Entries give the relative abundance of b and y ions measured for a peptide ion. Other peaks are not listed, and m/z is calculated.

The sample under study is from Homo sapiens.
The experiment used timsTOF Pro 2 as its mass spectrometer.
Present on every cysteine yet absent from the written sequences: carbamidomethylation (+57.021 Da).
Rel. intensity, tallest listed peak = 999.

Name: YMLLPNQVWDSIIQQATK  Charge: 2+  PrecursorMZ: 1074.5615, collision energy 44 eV
295.111 298 b_2
319.198 687 y_3
408.195 999 b_3
447.256 385 y_4
521.279 888 b_4
575.315 548 y_5
618.332 191 b_5
688.399 381 y_6
732.375 239 b_6
801.483 309 y_7
860.433 229 b_7
888.515 711 y_8
959.502 264 b_8
1003.542 132 y_9
1145.581 215 b_9
1189.621 603 y_10
1260.608 160 b_10
1288.690 243 y_11
1573.808 73 b_13
1627.844 264 y_14

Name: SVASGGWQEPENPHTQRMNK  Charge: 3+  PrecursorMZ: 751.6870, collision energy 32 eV
345.177 351 b_4
402.198 654 b_5
457.735 629 y_7++
645.299 530 b_7
676.330 549 y_11++
676.356 68 y_5
740.852 721 y_12++
777.404 438 y_6
804.881 968 y_13++
902.400 579 b_9
914.463 154 y_7
926.431 999 y_15++
954.942 574 y_16++
998.458 974 y_17++
999.453 660 b_10
1033.977 808 y_18++

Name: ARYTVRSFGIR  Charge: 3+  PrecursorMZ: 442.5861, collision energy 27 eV
228.146 765 b_2
288.203 625 y_2
345.224 905 y_3
374.217 999 b_6++
391.209 573 b_3
417.751 467 y_7++
468.275 730 y_8++
491.267 467 b_8++
492.257 666 b_4
492.293 497 y_4
519.778 783 b_9++
549.806 812 y_9++
576.320 479 b_10++
579.325 871 y_5

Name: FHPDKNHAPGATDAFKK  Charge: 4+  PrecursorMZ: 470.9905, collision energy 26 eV
275.208 290 y_2
285.135 391 b_2
382.187 277 b_3
467.753 999 y_9++
474.228 444 b_8++
493.313 161 y_4
503.272 429 y_10++
608.340 350 y_5
692.870 268 y_13++
780.425 249 y_7
837.446 501 y_8
867.440 224 y_16++
934.499 32 y_9
947.448 284 b_8
1005.536 249 y_10

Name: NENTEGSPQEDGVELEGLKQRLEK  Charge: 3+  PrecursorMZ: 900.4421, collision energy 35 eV
358.136 362 b_3
459.183 593 b_4
588.226 705 b_5
607.367 805 y_10++
645.247 356 b_6
732.279 275 b_7
807.446 319 y_14++
871.968 999 y_15++
957.391 562 b_9
984.523 331 y_17++
1028.039 543 y_18++
1056.550 693 y_19++
1100.642 200 y_9
1121.072 612 y_20++
1171.595 524 y_21++
1201.460 400 b_11
1228.617 606 y_22++

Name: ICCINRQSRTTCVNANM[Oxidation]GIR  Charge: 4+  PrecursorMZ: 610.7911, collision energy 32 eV
409.194 102 b_6++
445.729 491 y_8++
606.303 500 y_5
645.314 233 b_10++
677.340 307 y_6
704.843 139 y_12++
791.383 631 y_7
812.388 999 y_14++
890.439 360 y_15++
890.451 450 y_8
945.439 573 b_7
947.460 385 y_16++
1048.466 352 b_17++

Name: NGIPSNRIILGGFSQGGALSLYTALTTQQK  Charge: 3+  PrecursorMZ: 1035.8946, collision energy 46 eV
285.156 834 b_3
504.278 413 y_4
605.325 593 y_5
683.882 510 y_12++
718.409 482 y_6
719.401 572 y_13++
777.923 999 b_15++
789.446 427 y_7
806.434 413 b_16++
834.944 696 b_17++
870.463 964 b_18++
890.494 655 y_8
927.005 420 b_19++
965.553 282 b_9
1014.523 496 y_20++
1053.557 441 y_9
1078.637 427 b_10
1159.119 641 b_23++
1166.642 324 y_10
1194.637 372 b_24++
1253.674 696 y_11
1366.758 331 y_12
1411.264 427 y_27++
1426.780 393 b_14
1551.838 255 y_15
1611.860 420 b_16

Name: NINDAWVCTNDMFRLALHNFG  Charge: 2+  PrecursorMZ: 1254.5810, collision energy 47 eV
337.151 642 y_3
474.210 999 y_4
771.415 585 y_7
813.389 171 b_7
1695.773 350 y_14

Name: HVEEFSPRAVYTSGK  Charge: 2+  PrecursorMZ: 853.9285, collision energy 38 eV
237.135 999 b_2
495.220 508 b_4
978.537 552 y_9
1152.580 605 b_10
1212.637 298 y_11
1470.722 526 y_13

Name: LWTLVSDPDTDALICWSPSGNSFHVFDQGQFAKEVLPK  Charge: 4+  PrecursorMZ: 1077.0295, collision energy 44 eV
244.166 844 y_2
300.171 479 b_2
401.218 999 b_3
456.318 655 y_4
514.302 702 b_4
585.361 290 y_5
613.371 574 b_5
680.367 587 y_12++
700.403 749 b_6
713.456 749 y_6
753.901 783 y_13++
815.430 601 b_7
1027.510 67 b_9
1128.557 324 b_10
1166.590 601 y_21++
1210.106 756 y_22++
1244.700 243 y_11
1303.145 520 y_23++
1314.621 675 b_12
1383.161 331 y_24++
1427.705 331 b_13
1439.703 67 y_25++
1540.789 324 b_14

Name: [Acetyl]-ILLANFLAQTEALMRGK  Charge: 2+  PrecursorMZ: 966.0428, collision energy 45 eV
360.235 999 y_3
491.276 812 y_4
604.360 539 y_5
675.397 439 y_6
804.440 446 y_7
905.487 467 y_8
1033.546 395 y_9
1104.583 381 y_10
1217.667 625 y_11
1364.735 187 y_12
1478.778 194 y_13
1549.816 295 y_14

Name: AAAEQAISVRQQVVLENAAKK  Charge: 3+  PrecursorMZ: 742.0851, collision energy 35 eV
214.119 522 b_3
436.764 555 y_8++
471.220 201 b_5
531.325 152 y_5
542.257 987 b_6
627.333 600 b_12++
660.367 292 y_6
676.868 304 b_13++
692.407 719 y_12++
726.402 390 b_14++
741.941 818 y_13++
742.373 633 b_8
773.452 613 y_7
785.457 588 y_14++
841.441 432 b_9
841.999 567 y_15++
872.520 267 y_8
877.518 579 y_16++
941.547 999 y_17++
971.588 403 y_9
1006.068 382 y_18++
1039.571 300 b_20++
1041.587 395 y_19++
1099.647 173 y_10

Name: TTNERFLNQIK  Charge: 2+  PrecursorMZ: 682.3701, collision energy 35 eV
260.197 780 y_2
502.298 570 y_4
602.289 500 b_5
615.382 546 y_5
862.442 546 b_7
976.485 211 b_8
1047.595 734 y_8
1104.543 999 b_9
1161.637 78 y_9
1217.627 648 b_10